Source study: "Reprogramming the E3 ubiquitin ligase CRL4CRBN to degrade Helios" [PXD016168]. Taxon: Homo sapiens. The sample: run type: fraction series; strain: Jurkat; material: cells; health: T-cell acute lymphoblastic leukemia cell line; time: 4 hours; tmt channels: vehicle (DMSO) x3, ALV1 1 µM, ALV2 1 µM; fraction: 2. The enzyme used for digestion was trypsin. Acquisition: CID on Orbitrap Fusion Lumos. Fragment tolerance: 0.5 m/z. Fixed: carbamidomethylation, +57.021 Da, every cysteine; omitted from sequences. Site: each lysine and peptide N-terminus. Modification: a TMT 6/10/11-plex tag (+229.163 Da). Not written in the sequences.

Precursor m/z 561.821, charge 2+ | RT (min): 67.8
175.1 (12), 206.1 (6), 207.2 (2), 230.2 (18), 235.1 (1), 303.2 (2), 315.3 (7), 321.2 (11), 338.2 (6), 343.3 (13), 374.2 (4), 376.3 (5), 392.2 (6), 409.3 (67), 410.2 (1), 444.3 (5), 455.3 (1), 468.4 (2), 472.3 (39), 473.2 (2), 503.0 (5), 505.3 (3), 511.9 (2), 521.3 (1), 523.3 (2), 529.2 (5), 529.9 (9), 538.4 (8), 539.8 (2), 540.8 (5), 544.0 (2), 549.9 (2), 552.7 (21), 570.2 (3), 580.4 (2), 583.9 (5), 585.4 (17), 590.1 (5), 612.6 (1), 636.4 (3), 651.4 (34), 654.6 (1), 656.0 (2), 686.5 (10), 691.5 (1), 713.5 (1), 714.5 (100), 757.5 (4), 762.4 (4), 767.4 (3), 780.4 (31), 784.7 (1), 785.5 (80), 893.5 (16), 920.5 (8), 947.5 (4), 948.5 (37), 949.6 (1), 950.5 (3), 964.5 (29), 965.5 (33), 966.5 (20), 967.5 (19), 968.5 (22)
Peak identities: y1 +R at 175.1, y2 +Y at 338.2, y3 +A at 409.3, y4 +E at 538.4, y5 +L at 651.4, y6 +E at 780.4, b1 +L at 343.3, b2 +E at 472.3, b3 +L at 585.4, b4 +E at 714.5, b5 +A at 785.5, b6 +Y at 948.5, y2-NH3 at 321.2, y3-NH3 at 392.2, y6-H2O at 762.4, b5-H2O at 767.4, a1 at 315.3, a2 at 444.3, a4 at 686.5, a5 at 757.5, parent-H2O²⁺ at 552.7, y3 isotope at 410.2, b2 isotope at 473.2, b6 isotope at 949.6
Hits:
#1 LELEAYR (99%)
Theoretical neutral mass: 1121.6284 Da | Bond coverage: 6 of 6 | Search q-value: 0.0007 | Species: Homo sapiens